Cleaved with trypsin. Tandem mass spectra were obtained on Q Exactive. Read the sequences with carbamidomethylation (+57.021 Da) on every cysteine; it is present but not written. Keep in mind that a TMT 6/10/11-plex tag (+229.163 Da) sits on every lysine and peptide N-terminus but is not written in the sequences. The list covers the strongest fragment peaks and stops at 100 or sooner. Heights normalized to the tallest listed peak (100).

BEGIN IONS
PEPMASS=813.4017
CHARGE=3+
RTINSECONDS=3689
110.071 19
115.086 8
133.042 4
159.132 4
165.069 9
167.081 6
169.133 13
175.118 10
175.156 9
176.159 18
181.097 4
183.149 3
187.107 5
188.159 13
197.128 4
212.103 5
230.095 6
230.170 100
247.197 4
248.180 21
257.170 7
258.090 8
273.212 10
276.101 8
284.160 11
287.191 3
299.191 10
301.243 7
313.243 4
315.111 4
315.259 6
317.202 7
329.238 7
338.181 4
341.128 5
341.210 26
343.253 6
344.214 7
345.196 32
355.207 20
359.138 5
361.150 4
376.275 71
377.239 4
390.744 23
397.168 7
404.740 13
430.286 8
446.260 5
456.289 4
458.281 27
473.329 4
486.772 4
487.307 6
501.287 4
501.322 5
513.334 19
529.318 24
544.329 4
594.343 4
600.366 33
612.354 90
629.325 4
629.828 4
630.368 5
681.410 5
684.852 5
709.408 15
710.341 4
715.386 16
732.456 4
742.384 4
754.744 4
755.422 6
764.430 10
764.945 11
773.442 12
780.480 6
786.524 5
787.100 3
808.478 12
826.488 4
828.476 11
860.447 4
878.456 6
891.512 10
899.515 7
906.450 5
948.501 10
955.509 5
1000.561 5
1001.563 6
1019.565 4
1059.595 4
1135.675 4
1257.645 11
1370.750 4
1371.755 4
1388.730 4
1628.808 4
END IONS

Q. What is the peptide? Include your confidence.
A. DLAT(ph)PVM(ox)QPCTALDSHK, near certain

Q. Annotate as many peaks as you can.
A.
mz,ion
230.17,tag ion
612.35,b4-98
376.28,y1
600.37,y3
345.20,b1
458.28,b2
529.32,b3
513.33,y2
110.07,immonium H
715.39,y4
709.41,b5-98
169.13,int. PV-28
808.48,b6-98
828.48,y5
1257.65,y9
430.29,a2
258.09,int. PC
276.10,int. M(ox)Q
899.52,y6
317.20,a1
257.17,y2^2+
230.10,int. PC-28
878.46,a6
501.32,a3
359.14,int. PCT
906.45,b6
955.51,b7-98
341.13,int. PCT-18
1000.56,y7
197.13,int. PV
133.04,immonium C(cam)
629.83,y9^2+ 13C
629.33,y9^2+

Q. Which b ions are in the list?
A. b1, b2, b3 and b6.

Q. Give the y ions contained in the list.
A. y1, y2, y3, y4, y5, y6, y7 and y9.